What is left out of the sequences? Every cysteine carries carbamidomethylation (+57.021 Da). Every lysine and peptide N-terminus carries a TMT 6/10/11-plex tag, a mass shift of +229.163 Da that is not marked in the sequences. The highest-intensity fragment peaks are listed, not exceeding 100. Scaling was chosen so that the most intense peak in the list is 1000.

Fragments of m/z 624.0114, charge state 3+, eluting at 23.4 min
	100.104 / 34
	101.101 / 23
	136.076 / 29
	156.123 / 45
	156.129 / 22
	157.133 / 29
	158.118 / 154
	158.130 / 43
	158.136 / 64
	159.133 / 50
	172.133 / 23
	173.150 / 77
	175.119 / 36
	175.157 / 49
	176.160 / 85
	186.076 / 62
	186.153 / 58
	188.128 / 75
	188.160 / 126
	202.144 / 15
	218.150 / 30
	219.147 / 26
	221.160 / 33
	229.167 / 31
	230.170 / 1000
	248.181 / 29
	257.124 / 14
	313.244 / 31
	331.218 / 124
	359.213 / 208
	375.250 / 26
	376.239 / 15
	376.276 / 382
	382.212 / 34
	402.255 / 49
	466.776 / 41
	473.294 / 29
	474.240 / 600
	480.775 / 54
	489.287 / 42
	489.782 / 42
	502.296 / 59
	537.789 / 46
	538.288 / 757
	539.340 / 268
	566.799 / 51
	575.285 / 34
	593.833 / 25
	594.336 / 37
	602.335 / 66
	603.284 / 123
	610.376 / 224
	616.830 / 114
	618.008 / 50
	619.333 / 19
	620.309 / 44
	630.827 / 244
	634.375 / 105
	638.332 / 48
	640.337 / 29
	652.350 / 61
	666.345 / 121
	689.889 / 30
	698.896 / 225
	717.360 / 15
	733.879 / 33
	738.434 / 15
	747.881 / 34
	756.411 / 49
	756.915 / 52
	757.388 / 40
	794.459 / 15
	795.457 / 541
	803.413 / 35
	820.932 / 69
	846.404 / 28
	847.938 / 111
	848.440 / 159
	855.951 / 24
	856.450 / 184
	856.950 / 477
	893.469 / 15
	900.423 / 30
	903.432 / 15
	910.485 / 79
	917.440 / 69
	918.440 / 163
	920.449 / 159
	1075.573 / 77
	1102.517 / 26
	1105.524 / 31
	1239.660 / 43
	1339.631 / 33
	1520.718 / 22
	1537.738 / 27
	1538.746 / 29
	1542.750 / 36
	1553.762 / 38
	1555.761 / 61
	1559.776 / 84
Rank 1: EDEKDGQAYK - 0.99
Modifications: only the fixed ones | Formula: C73[13C]12H135N16[15N]3O27 | Monoisotopic mass: 1869.0088 Da | Order not fixed by the main ion series: none
Ion assignments: 376.28 (y1); 539.34 (y2); 610.38 (y3); 738.43 (y4); 795.46 (y5); 910.49 (y6); 634.38 (y7^2); 698.90 (y8^2); 756.41 (y9^2); 359.21 (b1); 474.24 (b2); 603.28 (b3); 480.78 (b4^2); 1075.57 (b5); 538.29 (b5^2); 566.80 (b6^2); 630.83 (b7^2); 666.35 (b8^2); 747.88 (b9^2); 689.89 (y8-18^2); 331.22 (a1); 575.29 (a3); 618.01 (precursor-18^3); 257.12 (GQA internal); 473.29 (KD internal); 602.34 (DEK internal); 717.36 (DEKD internal); 136.08 (imm Y); 230.17 (whole tag); 756.92 (y9^2 iso1)

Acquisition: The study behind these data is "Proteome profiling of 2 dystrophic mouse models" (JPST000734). In terms of species, the sample is from Mus musculus. Recorded for this sample: strain: C57BL/6 background; material: tibialis anterior muscle; health: mixed: healthy and Duchenne muscular dystrophy models; time: 16 weeks of age; multiplexed genotypes: wild type, mdx, mdx52 (3 mice each); fraction: IEF fraction 35. Digest: trypsin. Precursors were fragmented using HCD; instrument: Q Exactive.